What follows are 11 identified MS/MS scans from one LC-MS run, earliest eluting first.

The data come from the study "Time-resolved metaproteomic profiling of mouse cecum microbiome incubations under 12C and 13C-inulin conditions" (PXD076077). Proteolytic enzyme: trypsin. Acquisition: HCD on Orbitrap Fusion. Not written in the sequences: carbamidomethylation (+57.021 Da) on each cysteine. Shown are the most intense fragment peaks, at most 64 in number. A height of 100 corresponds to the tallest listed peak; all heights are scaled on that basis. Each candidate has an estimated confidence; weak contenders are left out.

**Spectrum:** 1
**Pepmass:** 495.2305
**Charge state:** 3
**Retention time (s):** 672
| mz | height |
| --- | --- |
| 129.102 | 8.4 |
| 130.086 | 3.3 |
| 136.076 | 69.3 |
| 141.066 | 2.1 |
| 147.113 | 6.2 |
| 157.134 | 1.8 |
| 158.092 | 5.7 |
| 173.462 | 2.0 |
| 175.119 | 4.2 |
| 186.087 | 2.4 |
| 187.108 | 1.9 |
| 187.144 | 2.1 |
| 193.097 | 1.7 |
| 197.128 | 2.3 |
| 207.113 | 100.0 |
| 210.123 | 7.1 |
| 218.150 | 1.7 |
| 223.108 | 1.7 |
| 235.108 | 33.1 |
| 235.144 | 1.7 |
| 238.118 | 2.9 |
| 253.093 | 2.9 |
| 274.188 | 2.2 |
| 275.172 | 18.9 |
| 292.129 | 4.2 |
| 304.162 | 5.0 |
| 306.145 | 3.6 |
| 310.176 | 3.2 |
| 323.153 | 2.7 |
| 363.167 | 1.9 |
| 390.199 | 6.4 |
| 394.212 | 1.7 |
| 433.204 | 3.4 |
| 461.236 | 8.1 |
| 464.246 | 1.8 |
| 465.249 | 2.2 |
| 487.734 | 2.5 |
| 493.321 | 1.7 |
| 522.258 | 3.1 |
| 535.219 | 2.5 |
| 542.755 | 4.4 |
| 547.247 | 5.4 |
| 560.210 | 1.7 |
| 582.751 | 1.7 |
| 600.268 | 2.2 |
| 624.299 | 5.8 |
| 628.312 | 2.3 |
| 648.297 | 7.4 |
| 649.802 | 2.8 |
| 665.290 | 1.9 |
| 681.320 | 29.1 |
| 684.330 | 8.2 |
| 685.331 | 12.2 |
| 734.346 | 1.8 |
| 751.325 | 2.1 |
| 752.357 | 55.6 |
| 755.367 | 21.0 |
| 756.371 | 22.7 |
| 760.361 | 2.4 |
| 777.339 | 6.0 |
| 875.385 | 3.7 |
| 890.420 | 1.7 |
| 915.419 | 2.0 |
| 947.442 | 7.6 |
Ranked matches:
1. NAVDHGIETNEER 0.90
PTMs: none | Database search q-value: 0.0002 | Precursor neutral mass: 1482.670 Da
Labelled peaks: 947.442 (y8) | 648.297 (y5) | 777.339 (y6) | 158.092 (a2) | 547.247 (y4) | 304.162 (y2) | 542.755 (y9++) | 175.119 (y1) | 433.204 (y3) | 649.802 (y11++) | 186.087 (b2) | 600.268 (y10++) | 890.420 (y7)

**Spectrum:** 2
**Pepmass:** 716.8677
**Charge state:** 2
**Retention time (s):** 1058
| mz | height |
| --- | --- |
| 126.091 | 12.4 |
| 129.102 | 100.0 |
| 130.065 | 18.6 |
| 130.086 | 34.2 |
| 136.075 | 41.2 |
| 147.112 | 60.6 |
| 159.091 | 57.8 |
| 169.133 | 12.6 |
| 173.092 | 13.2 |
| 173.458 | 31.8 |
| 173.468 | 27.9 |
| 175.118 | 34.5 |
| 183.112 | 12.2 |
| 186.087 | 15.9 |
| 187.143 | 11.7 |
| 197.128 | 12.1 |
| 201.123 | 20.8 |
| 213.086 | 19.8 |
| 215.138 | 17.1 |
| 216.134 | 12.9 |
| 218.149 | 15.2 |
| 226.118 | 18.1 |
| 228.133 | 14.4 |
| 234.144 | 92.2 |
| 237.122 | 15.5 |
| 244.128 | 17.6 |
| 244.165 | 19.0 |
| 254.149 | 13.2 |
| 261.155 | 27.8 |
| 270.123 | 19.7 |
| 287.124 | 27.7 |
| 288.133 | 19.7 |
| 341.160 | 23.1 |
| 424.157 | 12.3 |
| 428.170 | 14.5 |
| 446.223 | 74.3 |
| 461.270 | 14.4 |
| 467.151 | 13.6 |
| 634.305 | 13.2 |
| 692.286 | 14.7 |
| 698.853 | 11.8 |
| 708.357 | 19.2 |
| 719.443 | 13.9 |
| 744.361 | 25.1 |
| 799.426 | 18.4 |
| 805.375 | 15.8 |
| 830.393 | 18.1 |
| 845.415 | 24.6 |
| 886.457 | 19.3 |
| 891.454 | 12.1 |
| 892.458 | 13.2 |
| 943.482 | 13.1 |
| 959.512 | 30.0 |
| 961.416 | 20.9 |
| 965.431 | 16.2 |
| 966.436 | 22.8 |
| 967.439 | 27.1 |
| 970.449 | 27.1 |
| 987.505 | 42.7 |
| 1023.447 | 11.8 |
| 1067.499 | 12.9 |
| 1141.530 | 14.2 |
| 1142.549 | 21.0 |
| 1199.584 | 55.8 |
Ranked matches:
1. RGEETLISTPDSK 0.90
PTMs: none | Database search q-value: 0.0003 | Precursor neutral mass: 1431.721 Da
Labelled peaks: 129.102 (y1-H2O) | 234.144 (y2) | 446.223 (y4) | 147.112 (y1) | 1199.584 (b11) | 987.505 (b9) | 130.086 (y1-NH3) | 959.512 (a9) | 886.457 (b8) | 708.357 (p-NH3++) | 799.426 (b7) | 634.305 (y6) | 216.134 (y2-H2O)

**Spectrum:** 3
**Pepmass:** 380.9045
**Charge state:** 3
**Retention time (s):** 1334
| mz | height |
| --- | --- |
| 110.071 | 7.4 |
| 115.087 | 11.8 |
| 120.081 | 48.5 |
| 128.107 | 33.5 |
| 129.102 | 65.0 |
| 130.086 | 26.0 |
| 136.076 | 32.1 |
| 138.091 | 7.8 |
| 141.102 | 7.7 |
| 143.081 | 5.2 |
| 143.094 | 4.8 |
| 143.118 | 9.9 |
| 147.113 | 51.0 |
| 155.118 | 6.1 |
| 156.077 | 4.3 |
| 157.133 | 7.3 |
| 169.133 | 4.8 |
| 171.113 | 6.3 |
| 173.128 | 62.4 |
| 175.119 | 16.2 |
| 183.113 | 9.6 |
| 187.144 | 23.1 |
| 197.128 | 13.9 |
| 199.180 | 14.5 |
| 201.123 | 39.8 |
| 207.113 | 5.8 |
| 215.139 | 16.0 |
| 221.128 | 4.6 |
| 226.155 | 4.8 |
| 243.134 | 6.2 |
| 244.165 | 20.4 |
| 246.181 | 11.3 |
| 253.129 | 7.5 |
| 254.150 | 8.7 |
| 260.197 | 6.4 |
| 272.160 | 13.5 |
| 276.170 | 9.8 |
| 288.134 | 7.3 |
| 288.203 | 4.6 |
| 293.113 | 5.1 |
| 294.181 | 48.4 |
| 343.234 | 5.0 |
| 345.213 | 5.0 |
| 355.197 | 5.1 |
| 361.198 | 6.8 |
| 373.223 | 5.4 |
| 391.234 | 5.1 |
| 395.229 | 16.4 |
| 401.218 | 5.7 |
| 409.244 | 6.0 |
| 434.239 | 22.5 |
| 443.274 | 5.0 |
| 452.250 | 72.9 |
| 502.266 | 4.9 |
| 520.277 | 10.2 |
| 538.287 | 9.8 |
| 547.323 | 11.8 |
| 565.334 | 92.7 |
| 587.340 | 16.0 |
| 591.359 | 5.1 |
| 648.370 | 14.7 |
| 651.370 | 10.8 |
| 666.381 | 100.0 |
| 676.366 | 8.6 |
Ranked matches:
1. AALGLKPETLK 0.90
PTMs: none | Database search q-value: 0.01 | Precursor neutral mass: 1139.692 Da
Labelled peaks: 129.102 (y1-H2O) | 147.113 (y1) | 130.086 (y1-NH3) | 587.340 (y5) | 115.087 (a2) | 260.197 (y2) | 143.081 (b2) | 443.274 (y8++) | 343.234 (y3-H2O)

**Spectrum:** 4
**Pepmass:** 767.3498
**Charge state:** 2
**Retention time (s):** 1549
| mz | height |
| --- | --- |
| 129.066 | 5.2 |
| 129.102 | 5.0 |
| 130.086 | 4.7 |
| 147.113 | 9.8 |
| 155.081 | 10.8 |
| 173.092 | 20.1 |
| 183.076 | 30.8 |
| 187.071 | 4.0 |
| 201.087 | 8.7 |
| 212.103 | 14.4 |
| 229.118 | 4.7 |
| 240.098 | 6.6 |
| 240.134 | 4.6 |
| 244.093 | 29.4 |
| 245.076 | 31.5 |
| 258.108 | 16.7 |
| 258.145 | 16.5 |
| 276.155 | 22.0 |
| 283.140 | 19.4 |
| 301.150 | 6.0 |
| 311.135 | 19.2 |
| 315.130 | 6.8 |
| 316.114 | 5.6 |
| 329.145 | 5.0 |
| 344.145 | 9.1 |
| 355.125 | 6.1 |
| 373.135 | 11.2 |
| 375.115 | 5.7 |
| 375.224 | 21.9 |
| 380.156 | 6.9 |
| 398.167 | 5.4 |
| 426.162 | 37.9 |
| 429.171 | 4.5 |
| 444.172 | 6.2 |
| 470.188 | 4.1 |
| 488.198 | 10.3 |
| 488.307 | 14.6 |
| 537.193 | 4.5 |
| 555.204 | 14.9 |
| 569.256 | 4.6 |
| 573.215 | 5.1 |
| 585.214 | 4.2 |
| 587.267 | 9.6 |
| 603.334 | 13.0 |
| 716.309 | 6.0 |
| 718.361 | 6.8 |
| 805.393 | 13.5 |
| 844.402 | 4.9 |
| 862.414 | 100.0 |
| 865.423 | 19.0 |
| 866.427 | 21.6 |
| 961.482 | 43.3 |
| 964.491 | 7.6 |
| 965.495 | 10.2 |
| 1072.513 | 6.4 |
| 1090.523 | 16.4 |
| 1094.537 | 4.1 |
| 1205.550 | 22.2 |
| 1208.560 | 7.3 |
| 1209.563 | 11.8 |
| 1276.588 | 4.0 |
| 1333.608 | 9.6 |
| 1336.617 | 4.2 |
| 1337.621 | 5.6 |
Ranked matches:
1. EAGADEVGSDDLVEK 0.99
PTMs: none | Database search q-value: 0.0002 | Precursor neutral mass: 1532.685 Da
Labelled peaks: 862.414 (y8) | 961.482 (y9) | 426.162 (b5-H2O) | 245.076 (DE internal) | 183.076 (b2-H2O) | 244.093 (GAD internal) | 1205.550 (y11) | 276.155 (y2) | 375.224 (y3) | 173.092 (a2) | 311.135 (b4-H2O) | 258.108 (b3) | 258.145 (y2-H2O) | 1090.523 (y10) | 555.204 (b6-H2O) | 488.307 (y4) | 805.393 (y7) | 603.334 (y5) | 373.135 (GADE internal) | 147.113 (y1) | 1333.608 (y13) | 344.145 (DEV internal) | 201.087 (b2) | 315.130 (AGAD internal) | 718.361 (y6) | 240.098 (b3-H2O) | 1072.513 (y10-H2O) | 444.172 (b5) | 301.150 (a4) | 375.115 (GSDD internal) | 316.114 (ADE internal) | 129.066 (AG internal) | 573.215 (b6) | 129.102 (y1-H2O) | 329.145 (b4) | 844.402 (y8-H2O) | 229.118 (EV internal) | 130.086 (y1-NH3) | 1276.588 (y12) | 187.071 (AD internal)

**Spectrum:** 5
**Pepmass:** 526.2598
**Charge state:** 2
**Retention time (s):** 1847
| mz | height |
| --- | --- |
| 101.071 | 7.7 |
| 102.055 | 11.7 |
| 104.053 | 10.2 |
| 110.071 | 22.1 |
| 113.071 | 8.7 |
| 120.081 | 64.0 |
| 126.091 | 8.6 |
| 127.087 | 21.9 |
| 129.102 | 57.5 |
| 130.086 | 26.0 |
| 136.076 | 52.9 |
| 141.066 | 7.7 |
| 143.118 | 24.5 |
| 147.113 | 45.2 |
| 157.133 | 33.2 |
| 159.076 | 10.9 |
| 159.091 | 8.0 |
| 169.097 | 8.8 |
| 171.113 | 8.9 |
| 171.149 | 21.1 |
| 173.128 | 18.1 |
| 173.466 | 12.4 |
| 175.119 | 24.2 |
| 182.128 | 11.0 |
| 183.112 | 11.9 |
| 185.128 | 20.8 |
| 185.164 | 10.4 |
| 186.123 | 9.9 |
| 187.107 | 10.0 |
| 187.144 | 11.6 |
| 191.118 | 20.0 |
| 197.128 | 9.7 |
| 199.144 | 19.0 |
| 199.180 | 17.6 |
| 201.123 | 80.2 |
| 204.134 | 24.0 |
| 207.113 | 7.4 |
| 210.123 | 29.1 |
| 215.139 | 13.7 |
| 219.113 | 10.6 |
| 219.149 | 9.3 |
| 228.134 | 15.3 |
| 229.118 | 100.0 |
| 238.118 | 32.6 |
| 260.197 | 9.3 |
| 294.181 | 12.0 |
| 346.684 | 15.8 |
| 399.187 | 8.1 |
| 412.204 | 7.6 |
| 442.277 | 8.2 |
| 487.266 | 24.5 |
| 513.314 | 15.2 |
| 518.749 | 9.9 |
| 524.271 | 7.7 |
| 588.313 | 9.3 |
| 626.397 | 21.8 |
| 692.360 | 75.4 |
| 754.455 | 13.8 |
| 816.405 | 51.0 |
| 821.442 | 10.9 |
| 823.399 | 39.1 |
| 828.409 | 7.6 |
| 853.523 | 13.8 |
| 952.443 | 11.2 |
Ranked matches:
1. VEMPATEFK 0.99
PTMs: none | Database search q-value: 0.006 | Precursor neutral mass: 1050.505 Da
Labelled peaks: 229.118 (b2) | 201.123 (a2) | 692.360 (y6) | 120.081 (imm(F)) | 129.102 (y1-H2O) | 147.113 (y1) | 823.399 (y7) | 130.086 (y1-NH3) | 346.684 (y6++) | 294.181 (y2) | 102.055 (imm(E)) | 952.443 (y8) | 104.053 (imm(M)) | 399.187 (PATE internal) | 524.271 (y4) | 412.204 (y7++)

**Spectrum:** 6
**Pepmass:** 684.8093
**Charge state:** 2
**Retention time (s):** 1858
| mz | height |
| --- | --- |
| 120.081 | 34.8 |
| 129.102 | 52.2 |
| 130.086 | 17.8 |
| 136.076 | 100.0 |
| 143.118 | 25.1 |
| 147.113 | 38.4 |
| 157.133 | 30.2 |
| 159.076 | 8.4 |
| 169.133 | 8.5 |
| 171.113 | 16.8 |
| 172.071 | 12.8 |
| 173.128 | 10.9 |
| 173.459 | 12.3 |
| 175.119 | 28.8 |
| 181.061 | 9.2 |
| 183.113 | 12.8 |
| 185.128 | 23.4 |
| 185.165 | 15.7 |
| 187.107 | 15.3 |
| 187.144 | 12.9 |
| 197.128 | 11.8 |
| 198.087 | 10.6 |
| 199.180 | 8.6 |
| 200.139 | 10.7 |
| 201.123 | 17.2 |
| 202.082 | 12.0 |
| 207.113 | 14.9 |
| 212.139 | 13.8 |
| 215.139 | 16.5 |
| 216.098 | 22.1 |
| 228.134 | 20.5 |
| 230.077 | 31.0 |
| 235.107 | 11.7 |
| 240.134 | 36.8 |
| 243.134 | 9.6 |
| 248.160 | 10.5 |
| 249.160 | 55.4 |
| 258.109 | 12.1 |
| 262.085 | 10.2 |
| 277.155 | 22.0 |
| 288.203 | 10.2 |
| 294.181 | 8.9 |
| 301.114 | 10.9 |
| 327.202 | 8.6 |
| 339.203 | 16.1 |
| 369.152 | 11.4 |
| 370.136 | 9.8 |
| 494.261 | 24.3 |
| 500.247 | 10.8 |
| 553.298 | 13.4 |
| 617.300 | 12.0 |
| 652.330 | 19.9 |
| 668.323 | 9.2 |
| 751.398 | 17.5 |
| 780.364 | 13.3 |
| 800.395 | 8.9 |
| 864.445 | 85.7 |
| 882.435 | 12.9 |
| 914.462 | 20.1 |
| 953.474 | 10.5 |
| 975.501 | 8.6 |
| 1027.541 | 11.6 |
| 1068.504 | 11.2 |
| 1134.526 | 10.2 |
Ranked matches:
1. NDADAMVFQTEK 0.99
PTMs: none | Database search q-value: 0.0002 | Precursor neutral mass: 1367.604 Da
Labelled peaks: 129.102 (y1-H2O) | 147.113 (y1) | 120.081 (imm(F)) | 230.077 (b2) | 652.330 (y5) | 130.086 (y1-NH3) | 751.398 (y6) | 882.435 (y7) | 258.109 (ADA internal) | 202.082 (a2) | 1068.504 (y9) | 301.114 (b3) | 953.474 (y8)

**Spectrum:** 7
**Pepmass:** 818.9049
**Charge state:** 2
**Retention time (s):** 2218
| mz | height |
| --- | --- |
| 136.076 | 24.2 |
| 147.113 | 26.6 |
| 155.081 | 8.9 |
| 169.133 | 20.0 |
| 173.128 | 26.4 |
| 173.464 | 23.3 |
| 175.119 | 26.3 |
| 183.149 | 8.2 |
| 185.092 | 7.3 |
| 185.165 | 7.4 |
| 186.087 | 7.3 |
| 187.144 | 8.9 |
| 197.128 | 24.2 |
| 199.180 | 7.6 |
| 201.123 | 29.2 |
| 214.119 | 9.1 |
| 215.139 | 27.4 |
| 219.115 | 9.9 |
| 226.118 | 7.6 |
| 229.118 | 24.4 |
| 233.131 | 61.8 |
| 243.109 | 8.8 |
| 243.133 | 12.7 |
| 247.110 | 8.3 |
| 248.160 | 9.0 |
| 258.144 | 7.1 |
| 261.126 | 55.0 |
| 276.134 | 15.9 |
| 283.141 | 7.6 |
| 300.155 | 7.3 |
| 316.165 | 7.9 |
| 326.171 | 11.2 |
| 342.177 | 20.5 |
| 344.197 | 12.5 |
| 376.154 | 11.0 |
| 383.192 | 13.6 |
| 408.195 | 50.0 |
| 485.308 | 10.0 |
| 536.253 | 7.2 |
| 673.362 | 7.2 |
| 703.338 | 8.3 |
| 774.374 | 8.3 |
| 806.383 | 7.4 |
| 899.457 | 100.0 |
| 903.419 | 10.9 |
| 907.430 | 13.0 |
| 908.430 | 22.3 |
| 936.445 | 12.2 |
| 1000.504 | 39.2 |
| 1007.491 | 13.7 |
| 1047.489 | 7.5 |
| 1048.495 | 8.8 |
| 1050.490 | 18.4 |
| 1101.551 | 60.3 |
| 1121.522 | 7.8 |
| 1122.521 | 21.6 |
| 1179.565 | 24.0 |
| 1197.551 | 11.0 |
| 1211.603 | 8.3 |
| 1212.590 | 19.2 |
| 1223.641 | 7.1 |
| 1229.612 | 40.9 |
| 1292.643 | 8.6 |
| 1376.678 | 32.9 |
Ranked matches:
1. M[Oxidation]LFQTTPEQEQLR 0.99
PTMs: oxidation on M1 | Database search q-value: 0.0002 | Precursor neutral mass: 1635.795 Da
Labelled peaks: 899.457 (y7) | 233.131 (a2) | 1101.551 (y9) | 261.126 (b2) | 408.195 (b3) | 1229.612 (y10) | 1000.504 (y8) | 1376.678 (y11) | 175.119 (y1) | 197.128 (b2-CH4SO) | 1212.590 (y10-NH3) | 276.134 (FQ internal) | 344.197 (b3-CH4SO) | 1211.603 (y10-H2O) | 300.155 (TTP internal) | 536.253 (b4) | 673.362 (y5)

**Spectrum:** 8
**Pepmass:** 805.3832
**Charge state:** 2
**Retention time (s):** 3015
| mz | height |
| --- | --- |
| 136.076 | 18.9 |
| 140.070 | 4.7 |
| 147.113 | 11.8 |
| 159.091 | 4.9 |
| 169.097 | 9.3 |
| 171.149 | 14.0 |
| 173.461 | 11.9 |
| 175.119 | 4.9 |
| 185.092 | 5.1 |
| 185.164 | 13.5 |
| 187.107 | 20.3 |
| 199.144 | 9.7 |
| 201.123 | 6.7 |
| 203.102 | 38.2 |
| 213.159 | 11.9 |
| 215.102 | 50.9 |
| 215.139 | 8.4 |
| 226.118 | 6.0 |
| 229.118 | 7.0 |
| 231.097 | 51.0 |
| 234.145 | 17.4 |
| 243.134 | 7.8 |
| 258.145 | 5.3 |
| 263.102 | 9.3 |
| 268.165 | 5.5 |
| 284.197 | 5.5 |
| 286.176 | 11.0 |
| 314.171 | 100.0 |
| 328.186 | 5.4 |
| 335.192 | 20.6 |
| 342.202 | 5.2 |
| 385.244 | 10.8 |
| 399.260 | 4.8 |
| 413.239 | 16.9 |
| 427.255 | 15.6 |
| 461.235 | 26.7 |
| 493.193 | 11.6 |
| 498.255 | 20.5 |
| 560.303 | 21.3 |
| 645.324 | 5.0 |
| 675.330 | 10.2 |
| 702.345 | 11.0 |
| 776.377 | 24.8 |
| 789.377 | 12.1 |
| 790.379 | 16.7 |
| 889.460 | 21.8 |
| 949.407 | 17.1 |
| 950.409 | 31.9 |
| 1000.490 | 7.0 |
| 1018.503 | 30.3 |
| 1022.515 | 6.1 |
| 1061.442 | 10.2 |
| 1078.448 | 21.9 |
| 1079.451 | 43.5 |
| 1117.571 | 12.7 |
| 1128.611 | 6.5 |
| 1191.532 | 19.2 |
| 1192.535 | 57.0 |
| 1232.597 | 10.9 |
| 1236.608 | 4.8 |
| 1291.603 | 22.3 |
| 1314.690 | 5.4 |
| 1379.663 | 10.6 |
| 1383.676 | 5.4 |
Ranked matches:
1. TEFDVELTDVGQEK 0.99
PTMs: none | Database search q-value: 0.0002 | Precursor neutral mass: 1608.752 Da
Labelled peaks: 231.097 (b2) | 203.102 (a2) | 1018.503 (y9) | 461.235 (y4) | 776.377 (y7) | 889.460 (y8) | 560.303 (y5) | 1117.571 (y10) | 147.113 (y1) | 493.193 (b4) | 1232.597 (y11) | 1379.663 (y12) | 675.330 (y6) | 1000.490 (y9-H2O) | 258.145 (y2-H2O) | 342.202 (VEL internal)

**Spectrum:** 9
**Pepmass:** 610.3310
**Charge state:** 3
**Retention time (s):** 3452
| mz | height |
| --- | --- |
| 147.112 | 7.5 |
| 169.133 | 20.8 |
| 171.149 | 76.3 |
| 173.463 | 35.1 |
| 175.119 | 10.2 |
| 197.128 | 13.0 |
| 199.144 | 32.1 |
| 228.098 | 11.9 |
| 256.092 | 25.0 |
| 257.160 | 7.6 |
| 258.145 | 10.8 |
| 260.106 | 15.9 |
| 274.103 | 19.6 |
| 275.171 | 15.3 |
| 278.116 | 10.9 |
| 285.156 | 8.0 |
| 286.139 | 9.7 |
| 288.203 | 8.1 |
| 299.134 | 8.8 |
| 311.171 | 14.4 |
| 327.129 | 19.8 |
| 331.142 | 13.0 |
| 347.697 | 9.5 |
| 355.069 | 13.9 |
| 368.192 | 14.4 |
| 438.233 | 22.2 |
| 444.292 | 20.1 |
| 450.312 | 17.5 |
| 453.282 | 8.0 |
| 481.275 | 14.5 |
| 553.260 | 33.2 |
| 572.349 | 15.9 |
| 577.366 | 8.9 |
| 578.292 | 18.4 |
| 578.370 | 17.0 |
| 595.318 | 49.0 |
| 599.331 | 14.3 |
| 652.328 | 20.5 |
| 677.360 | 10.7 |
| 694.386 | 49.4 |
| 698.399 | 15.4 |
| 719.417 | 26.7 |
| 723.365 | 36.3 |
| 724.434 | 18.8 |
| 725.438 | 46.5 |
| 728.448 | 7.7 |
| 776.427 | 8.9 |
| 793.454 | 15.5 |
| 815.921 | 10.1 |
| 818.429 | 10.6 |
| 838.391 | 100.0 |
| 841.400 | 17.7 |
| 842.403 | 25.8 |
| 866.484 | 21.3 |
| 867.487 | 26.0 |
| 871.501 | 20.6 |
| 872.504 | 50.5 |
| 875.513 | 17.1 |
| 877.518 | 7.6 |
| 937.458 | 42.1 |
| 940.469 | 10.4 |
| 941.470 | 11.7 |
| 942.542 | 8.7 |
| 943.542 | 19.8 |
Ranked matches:
1. VVPVNGLNVVDAVDYQK 0.99
PTMs: none | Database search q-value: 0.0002 | Precursor neutral mass: 1827.971 Da
Labelled peaks: 838.391 (y7) | 171.149 (a2) | 595.318 (PVNGLN internal) | 937.458 (y8) | 723.365 (y6) | 553.260 (y4) | 199.144 (b2) | 438.233 (y3) | 652.328 (y5) | 793.454 (b8) | 275.171 (y2) | 481.275 (PVNGL internal) | 368.192 (PVNG internal) | 311.171 (PVN internal) | 258.145 (y2-NH3) | 815.921 (y15++) | 286.139 (VDA internal) | 776.427 (b8-NH3) | 285.156 (NGL internal) | 257.160 (y2-H2O) | 147.112 (y1)

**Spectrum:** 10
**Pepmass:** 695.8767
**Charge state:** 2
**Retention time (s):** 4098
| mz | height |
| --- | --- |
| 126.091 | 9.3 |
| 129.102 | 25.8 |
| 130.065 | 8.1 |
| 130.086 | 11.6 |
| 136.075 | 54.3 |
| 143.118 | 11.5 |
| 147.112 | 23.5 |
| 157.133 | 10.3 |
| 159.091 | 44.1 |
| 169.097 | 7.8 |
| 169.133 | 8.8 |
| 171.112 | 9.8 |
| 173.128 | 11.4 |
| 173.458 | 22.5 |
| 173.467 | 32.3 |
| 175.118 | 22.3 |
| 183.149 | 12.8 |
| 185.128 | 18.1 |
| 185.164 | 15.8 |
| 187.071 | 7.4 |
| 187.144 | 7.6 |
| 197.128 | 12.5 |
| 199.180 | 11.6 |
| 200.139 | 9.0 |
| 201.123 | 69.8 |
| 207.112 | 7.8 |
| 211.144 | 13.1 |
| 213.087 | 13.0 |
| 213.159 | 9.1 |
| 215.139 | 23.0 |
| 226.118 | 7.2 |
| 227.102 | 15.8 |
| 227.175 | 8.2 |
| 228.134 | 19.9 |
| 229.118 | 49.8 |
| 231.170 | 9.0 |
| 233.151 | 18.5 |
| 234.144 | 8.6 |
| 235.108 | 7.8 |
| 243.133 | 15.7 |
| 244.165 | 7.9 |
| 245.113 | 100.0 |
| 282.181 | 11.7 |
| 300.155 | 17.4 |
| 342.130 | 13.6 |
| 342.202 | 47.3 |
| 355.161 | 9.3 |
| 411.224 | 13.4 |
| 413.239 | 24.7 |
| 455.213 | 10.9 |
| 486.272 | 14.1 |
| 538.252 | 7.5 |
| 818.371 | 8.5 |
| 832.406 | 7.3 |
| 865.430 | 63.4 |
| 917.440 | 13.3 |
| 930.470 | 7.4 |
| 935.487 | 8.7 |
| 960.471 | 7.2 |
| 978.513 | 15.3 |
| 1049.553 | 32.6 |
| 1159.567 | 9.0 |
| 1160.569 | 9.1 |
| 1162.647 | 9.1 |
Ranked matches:
1. DLIALPDELTYK 0.99
PTMs: none | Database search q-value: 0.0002 | Precursor neutral mass: 1389.739 Da
Labelled peaks: 201.123 (a2) | 865.430 (y7) | 136.075 (imm(Y)) | 229.118 (b2) | 342.202 (b3) | 1049.553 (y9) | 129.102 (y1-H2O) | 413.239 (b4) | 147.112 (y1) | 978.513 (y8) | 342.130 (PDE internal) | 411.224 (y3) | 282.181 (ALP internal) | 130.086 (y1-NH3) | 455.213 (LPDE internal)

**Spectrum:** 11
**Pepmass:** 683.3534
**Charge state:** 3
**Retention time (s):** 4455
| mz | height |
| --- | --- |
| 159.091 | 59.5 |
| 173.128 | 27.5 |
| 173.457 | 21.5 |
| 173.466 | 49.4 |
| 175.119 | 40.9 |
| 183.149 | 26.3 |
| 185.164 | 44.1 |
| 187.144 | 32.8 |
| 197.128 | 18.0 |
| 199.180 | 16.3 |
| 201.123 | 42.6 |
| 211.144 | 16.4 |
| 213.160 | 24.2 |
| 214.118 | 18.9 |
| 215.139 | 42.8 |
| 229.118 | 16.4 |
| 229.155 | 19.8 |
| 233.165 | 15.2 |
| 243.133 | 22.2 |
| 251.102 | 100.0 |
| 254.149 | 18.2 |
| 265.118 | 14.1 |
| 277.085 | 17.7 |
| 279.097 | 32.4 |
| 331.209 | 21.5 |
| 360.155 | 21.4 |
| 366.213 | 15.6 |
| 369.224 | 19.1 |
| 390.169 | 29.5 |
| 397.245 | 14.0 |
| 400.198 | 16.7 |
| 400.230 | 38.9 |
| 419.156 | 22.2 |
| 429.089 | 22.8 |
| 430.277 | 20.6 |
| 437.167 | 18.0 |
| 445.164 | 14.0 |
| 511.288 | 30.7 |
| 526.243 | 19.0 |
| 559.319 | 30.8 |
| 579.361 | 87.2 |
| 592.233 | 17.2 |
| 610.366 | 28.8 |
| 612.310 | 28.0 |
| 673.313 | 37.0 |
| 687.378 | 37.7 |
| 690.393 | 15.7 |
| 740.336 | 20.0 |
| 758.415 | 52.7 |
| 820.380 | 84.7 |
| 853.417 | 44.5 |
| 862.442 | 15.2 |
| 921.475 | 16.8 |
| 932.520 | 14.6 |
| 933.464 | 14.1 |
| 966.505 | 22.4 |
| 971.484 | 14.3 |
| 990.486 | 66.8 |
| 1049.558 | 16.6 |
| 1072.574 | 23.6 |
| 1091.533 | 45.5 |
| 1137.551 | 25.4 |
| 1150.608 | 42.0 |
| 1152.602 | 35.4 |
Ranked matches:
1. GVPSIVNPFDTYAQEVGVR 0.90
PTMs: none | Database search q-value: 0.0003 | Precursor neutral mass: 2047.038 Da
Labelled peaks: 758.415 (y7) | 175.119 (y1) | 687.378 (y6) | 559.319 (y5) | 1137.551 (y10) | 331.209 (y3) | 430.277 (y4) | 254.149 (b3) | 921.475 (y8)